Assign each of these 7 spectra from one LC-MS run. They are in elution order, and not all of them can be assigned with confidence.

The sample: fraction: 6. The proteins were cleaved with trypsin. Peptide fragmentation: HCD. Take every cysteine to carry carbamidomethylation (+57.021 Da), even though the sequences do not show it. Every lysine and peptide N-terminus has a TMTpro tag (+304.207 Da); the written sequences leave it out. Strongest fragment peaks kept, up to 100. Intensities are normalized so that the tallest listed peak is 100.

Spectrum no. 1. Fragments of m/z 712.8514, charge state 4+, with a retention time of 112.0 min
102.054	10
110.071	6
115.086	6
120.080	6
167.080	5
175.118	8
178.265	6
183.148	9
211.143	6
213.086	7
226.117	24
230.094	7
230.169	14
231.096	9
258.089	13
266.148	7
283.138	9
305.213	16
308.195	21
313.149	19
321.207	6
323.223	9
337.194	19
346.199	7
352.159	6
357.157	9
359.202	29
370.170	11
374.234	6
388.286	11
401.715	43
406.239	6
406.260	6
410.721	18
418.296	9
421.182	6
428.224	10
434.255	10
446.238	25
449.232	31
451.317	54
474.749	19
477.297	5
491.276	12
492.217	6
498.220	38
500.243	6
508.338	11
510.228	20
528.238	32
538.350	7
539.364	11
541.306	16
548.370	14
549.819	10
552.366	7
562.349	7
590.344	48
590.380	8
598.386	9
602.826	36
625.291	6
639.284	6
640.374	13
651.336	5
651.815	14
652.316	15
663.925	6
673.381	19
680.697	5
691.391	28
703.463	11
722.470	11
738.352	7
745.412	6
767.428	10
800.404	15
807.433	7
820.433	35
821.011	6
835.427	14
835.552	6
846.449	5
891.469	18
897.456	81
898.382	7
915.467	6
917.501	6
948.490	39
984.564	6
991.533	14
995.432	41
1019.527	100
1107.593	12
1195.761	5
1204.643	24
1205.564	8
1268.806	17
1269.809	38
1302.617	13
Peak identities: 102.054 = imm E; 175.118 = y1; 183.148 = int PL-CO; 211.143 = int PL; 213.086 = int TE-H2O; 226.117 = int PQ; 230.094 = int PC-CO; 231.096 = int TE; 258.089 = int PC; 266.148 = int APP; 283.138 = int PQG; 305.213 = whole tag; 308.195 = int PPL; 357.157 = int PCV; 359.202 = y3; 370.170 = int PQGS; 406.260 = a1; 428.224 = y4-H3PO4; 434.255 = b1; 449.232 = y8-H3PO4^2+; 491.276 = b2; 498.220 = y8^2+; 528.238 = int PQGSSA; 541.306 = y5-H3PO4; 562.349 = a3; 590.344 = b3; 602.826 = y11-H3PO4^2+; 639.284 = y5; 640.374 = y6-H3PO4; 651.815 = y11^2+; 652.316 = y11^2+ iso1; 673.381 = b4-H2O; 691.391 = b4; 738.352 = y6; 800.404 = y7-H3PO4; 820.433 = b5; 891.469 = b6; 897.456 = y8-H3PO4; 898.382 = y7; 948.490 = b7; 991.533 = a8; 995.432 = y8; 1019.527 = b8; 1107.593 = y10-H3PO4; 1204.643 = y11-H3PO4; 1205.564 = y10; 1302.617 = y11
Interpretation: EGVTEAGAPQGSSAPPLPCVLS[Phospho]PSR
Estimated probability: 0.98
Modifications: phosphorylation on S22
Precursor error: -1.2 ppm
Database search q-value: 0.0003

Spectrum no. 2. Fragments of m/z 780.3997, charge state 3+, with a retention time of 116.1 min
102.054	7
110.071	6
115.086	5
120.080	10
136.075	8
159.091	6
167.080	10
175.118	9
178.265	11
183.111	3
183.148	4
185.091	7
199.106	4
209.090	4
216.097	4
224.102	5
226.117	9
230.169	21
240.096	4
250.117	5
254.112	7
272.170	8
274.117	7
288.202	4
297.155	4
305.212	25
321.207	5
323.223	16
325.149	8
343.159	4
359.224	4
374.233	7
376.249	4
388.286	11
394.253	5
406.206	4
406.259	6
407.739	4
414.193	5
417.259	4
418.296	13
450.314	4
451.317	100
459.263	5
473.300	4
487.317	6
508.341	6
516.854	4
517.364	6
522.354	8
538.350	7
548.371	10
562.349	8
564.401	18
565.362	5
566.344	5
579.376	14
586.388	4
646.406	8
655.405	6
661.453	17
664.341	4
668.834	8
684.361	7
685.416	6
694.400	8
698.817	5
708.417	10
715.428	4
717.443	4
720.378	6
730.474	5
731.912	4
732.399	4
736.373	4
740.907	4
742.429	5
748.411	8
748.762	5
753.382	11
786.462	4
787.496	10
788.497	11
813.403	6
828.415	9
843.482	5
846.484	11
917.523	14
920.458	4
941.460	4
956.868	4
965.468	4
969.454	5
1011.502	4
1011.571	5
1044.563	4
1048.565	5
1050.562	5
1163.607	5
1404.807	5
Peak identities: 102.054 = imm E; 136.075 = imm Y; 305.212 = whole tag; 394.253 = y5-H3PO4^2+; 418.296 = b1; 451.317 = y1; 517.364 = b2; 564.401 = y2; 646.406 = b3; 661.453 = y3; 717.443 = b4; 730.474 = y4-H3PO4; 787.496 = y5-H3PO4; 846.484 = b5; 917.523 = b6; 1048.565 = b7
Interpretation: IVEAEAMNYEGS[Phospho]PIK
Estimated probability: 0.99
Modifications: phosphorylation on S12
Precursor error: -0.2 ppm
Specificity: one end was not made by the enzyme

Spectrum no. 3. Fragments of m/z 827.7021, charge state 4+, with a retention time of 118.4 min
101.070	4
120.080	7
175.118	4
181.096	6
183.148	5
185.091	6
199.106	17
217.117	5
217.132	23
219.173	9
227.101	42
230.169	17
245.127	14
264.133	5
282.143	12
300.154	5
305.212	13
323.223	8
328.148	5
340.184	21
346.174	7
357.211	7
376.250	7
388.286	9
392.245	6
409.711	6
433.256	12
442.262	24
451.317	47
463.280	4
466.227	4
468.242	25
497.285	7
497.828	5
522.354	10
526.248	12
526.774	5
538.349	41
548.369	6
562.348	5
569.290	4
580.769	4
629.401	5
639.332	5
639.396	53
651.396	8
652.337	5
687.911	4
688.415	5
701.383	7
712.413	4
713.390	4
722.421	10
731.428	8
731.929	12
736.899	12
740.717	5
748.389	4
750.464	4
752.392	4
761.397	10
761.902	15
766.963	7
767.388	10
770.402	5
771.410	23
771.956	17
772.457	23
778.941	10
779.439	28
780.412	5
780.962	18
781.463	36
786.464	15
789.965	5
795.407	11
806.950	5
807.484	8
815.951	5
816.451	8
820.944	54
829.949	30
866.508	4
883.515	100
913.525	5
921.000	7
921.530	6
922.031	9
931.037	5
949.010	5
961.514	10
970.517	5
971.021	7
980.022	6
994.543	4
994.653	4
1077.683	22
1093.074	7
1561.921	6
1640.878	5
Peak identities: 101.070 = imm Q; 120.080 = imm F; 181.096 = int PT-H2O; 199.106 = int PT; 217.132 = int PF-CO; 227.101 = int PE; 245.127 = int PF; 282.143 = int PTT-H2O; 300.154 = int PTT; 305.212 = whole tag; 328.148 = int TPE; 340.184 = int PEL; 346.174 = int PFT; 392.245 = b1; 433.256 = y5-H2O^2+; 442.262 = y5^2+; 451.317 = y1; 463.280 = b2; 468.242 = int PELQ; 497.285 = y6-H2O^2+; 497.828 = b4^2+; 526.248 = int PTTPE; 538.349 = y2; 562.348 = b3; 639.332 = int PTTPEL; 639.396 = y3; 687.911 = b8-H3PO4^2+; 688.415 = b8-H3PO4^2+ iso1; 701.383 = b7^2+; 713.390 = int VKT[Phospho]; 731.428 = b9-H3PO4^2+; 731.929 = b9-H3PO4^2+ iso1; 736.899 = b8^2+; 771.410 = b9-H2O^2+; 780.412 = b9^2+; 780.962 = b10-H3PO4^2+; 786.464 = y4; 816.451 = y12-H2O^2+; 820.944 = b10-H2O^2+; 829.949 = b10^2+; 883.515 = y5; 970.517 = b13-H2O^2+; 971.021 = b13-H2O^2+ iso1; 994.543 = y6-NH3; 994.653 = b4; 1077.683 = b5-H3PO4; 1640.878 = b10-H2O
Interpretation: SAVKT[Phospho]PEASVPTTPELQPFTSK
Estimated probability: 0.98
Modifications: phosphorylation on T5
Precursor error: -4.3 ppm
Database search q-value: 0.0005

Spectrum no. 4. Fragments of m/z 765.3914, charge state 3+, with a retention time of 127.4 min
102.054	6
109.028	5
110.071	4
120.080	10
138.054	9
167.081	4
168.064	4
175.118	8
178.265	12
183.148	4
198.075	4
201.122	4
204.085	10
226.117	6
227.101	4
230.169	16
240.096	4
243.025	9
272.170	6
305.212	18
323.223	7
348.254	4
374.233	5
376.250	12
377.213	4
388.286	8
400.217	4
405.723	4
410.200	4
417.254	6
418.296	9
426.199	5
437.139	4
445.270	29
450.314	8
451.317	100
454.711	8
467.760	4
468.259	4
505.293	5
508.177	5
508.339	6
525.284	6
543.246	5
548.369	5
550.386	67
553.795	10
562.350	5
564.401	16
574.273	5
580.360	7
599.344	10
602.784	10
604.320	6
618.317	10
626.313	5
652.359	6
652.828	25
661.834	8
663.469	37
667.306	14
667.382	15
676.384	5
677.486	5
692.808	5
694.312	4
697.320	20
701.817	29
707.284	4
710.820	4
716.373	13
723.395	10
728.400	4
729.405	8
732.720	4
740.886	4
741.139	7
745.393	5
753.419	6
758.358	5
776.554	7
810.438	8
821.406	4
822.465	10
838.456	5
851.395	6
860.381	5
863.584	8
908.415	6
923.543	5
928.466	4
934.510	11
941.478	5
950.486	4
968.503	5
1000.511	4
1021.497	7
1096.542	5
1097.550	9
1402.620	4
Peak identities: 102.054 = imm E; 305.212 = whole tag; 348.254 = a1; 376.250 = b1; 445.270 = b2-H3PO4; 451.317 = y1; 543.246 = b2; 550.386 = y2; 599.344 = b4-H3PO4; 663.469 = y3; 697.320 = b4; 753.419 = b6-H3PO4; 776.554 = y4; 810.438 = b7-H3PO4; 851.395 = b6; 863.584 = y5; 908.415 = b7; 1021.497 = b8
Interpretation: AS[Phospho]PGPGGLS[Phospho]GGESLLVK
Estimated probability: 0.99
Modifications: phosphorylation on S2 and phosphorylation on S9
Precursor error: -4.1 ppm
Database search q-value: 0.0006

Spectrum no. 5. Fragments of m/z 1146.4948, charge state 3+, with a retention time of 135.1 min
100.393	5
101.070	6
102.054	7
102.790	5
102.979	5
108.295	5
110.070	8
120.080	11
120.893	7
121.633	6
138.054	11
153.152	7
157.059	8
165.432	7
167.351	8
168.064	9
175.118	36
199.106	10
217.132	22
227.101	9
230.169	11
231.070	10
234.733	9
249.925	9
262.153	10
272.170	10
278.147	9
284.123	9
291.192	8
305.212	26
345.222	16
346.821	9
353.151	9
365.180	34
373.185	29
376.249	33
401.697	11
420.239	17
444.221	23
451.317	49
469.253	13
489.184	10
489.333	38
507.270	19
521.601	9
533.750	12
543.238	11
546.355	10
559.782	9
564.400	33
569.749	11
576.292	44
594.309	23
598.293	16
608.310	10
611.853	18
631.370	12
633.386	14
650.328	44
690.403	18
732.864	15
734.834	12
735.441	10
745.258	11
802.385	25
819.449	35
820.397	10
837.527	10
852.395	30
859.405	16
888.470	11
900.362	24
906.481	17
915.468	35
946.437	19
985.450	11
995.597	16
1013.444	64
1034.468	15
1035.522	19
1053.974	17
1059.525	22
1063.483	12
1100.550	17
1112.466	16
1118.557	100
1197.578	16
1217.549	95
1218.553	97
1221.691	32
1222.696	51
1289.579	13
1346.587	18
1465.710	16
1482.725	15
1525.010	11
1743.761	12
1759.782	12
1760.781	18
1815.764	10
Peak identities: 101.070 = imm Q; 102.054 = imm E; 120.080 = imm F; 175.118 = y1; 305.212 = whole tag; 373.185 = y5^2+; 376.249 = b1; 401.697 = y6^2+; 469.253 = y3; 489.333 = b2; 543.238 = int PTSQE; 546.355 = b3; 598.293 = y4; 633.386 = b4; 690.403 = b5; 802.385 = y6; 819.449 = b6; 859.405 = y7; 888.470 = b7-H2O; 906.481 = b7; 946.437 = y8; 1035.522 = b8; 1118.557 = b9-H3PO4; 1217.549 = y11; 1218.553 = y11 iso1; 1346.587 = y12; 1759.782 = y16; 1760.781 = y16 iso1
Interpretation: AIGSGESET[Phospho]PPST[Phospho]PTSQEPSSSGGFEFFR
Estimated probability: 0.70
Other candidates: AIGSGESET[Phospho]PPS[Phospho]TPTSQEPSSSGGFEFFR 0.25
The doubt is over which residue is modified.

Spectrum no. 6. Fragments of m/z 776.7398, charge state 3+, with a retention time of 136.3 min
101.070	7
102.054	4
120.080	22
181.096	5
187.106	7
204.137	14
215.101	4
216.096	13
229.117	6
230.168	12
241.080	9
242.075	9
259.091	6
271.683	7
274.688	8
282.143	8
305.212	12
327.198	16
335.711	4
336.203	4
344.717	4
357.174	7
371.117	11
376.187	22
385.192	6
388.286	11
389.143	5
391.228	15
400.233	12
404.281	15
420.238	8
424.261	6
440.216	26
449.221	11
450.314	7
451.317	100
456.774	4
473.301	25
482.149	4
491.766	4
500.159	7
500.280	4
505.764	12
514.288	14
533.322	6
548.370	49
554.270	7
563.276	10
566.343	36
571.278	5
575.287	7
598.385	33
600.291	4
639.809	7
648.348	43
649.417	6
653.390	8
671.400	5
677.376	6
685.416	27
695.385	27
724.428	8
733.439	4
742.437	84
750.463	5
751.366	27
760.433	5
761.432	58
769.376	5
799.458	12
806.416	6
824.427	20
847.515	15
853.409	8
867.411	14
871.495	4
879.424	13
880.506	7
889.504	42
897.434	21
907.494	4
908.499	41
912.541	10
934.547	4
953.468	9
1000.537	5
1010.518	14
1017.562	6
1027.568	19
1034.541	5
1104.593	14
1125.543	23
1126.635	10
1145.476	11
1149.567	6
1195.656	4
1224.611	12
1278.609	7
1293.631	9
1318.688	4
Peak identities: 101.070 = imm Q; 120.080 = imm F; 187.106 = int VS; 215.101 = int DV; 216.096 = int SQ; 229.117 = int ID; 305.212 = whole tag; 357.174 = int QID; 404.281 = b1; 451.317 = y1; 473.301 = b2-H3PO4; 500.280 = y6-H2O^2+; 571.278 = b2; 598.385 = y2; 671.400 = b4-H3PO4; 685.416 = y3; 724.428 = y4-H2O; 742.437 = y4; 751.366 = b4-H2O; 769.376 = b4; 799.458 = b5-H3PO4; 871.495 = y5-H2O; 879.424 = b5-H2O; 889.504 = y5; 897.434 = b5; 912.541 = b6-H3PO4; 1000.537 = y6-NH3; 1010.518 = b6; 1017.562 = y6; 1027.568 = b7-H3PO4; 1104.593 = y7; 1125.543 = b7; 1126.635 = b8-H3PO4; 1224.611 = b8; 1293.631 = b9-H2O; 1318.688 = y9
Interpretation: VS[Phospho]PTQIDVSQFGSFK
Estimated probability: 0.99
Modifications: phosphorylation on S2
Precursor error: -3.6 ppm
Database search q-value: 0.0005
Specificity: one end was not made by the enzyme

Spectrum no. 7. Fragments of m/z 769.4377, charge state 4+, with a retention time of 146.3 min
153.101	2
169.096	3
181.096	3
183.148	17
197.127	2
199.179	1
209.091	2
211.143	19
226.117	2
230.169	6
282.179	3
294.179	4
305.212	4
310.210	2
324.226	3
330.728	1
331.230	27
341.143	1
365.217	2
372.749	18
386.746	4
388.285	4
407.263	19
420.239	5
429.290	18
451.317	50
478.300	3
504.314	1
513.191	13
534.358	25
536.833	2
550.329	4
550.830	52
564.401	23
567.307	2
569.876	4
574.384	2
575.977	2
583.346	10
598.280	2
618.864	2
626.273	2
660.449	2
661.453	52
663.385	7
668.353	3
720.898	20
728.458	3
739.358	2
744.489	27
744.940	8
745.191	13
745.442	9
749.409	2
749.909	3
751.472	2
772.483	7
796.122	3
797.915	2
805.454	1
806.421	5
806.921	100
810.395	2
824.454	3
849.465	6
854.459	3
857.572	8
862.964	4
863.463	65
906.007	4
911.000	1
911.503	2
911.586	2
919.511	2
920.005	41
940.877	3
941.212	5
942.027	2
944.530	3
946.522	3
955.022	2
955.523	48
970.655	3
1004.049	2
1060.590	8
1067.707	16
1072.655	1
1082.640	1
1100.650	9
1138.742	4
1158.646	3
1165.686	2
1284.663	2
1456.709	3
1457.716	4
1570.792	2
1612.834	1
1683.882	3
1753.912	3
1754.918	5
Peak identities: 169.096 = int AP; 183.148 = int PL-CO; 211.143 = int PL; 226.117 = int PQ; 282.179 = int IAP; 305.212 = whole tag; 324.226 = int PLI; 331.230 = y3^2+; 341.143 = int PQD; 372.749 = y4-H3PO4^2+; 420.239 = b1; 429.290 = y5-H3PO4^2+; 451.317 = y1; 513.191 = int PQDGD; 534.358 = y7-H3PO4^2+; 550.830 = b4^2+; 564.401 = y2; 567.307 = b2; 569.876 = y8-H3PO4^2+; 583.346 = y7^2+; 618.864 = y8^2+; 626.273 = int PQDGDI; 661.453 = y3; 663.385 = b6^2+; 668.353 = b3; 720.898 = b7^2+; 744.489 = y4-H3PO4; 744.940 = p-H3PO4^4+; 745.191 = p-H3PO4^4+ iso1; 745.442 = p-H3PO4^4+ iso2; 749.409 = b8^2+; 749.909 = b8^2+ iso1; 797.915 = b9-H2O^2+; 806.921 = b9^2+; 824.454 = y4-H2O; 854.459 = b10-H2O^2+; 857.572 = y5-H3PO4; 863.463 = b10^2+; 911.000 = b11-H2O^2+; 911.503 = b11-H2O^2+ iso1; 920.005 = b11^2+; 946.522 = b12-H2O^2+; 955.523 = b12^2+; 970.655 = y6-H3PO4; 1004.049 = b13^2+; 1060.590 = b14^2+; 1067.707 = y7-H3PO4; 1072.655 = a4; 1082.640 = b4-H2O; 1100.650 = b4; 1138.742 = y8-H3PO4; 1158.646 = b16-H3PO4^2+; 1165.686 = y7; 1612.834 = b9
Interpretation: DFTKPQDGDIIAPLIT[Phospho]PLK
Estimated probability: 0.99
Modifications: phosphorylation on T16
Precursor error: -2.3 ppm
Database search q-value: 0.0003